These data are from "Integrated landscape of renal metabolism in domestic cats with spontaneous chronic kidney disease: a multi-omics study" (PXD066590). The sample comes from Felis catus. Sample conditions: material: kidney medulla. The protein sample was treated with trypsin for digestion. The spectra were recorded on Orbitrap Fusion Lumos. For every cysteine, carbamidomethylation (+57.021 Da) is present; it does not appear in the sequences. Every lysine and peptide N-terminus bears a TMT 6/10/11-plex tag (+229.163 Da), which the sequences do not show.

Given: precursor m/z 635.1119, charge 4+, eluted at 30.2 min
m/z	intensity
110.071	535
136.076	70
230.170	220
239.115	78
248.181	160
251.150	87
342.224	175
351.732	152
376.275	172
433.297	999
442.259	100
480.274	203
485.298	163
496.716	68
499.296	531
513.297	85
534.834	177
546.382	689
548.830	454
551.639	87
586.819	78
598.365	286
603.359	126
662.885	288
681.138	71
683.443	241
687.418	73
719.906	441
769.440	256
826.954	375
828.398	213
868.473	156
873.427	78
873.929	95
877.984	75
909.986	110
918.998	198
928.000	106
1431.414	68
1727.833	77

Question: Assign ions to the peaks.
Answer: y1 = 376.275, y2 = 433.297, y3 = 546.382, y4 = 683.443, y4++ = 342.224, b2++ = 351.732, b5++ = 499.296, b6++ = 548.830, b7++ = 598.365, b8++ = 662.885, b8+++ = 442.259, b9++ = 719.906, b9+++ = 480.274, b10++ = 769.440, b10+++ = 513.297, b11++ = 826.954, b11+++ = 551.639, b13++ = 928.000, y15-NH3++ = 909.986, b12-H2O++ = 868.473, b13-H2O++ = 918.998, internal TH = 239.115, internal HI = 251.150, imm. H = 110.071, intact tag = 230.170

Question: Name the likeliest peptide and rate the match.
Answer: {"KDGTHVVENVDTTHIGK": "99%"}

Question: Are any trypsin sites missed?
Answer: The enzyme failed to cut after K1, giving a count of 1.

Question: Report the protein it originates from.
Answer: Transglutaminase-like domain-containing protein (F13A1, A0ABI7ZQ87), residues 447 to 463.

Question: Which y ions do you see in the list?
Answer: y1, y2, y3 and y4.

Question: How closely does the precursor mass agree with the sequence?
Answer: Computed m/z 635.1127, giving -1.3 ppm error.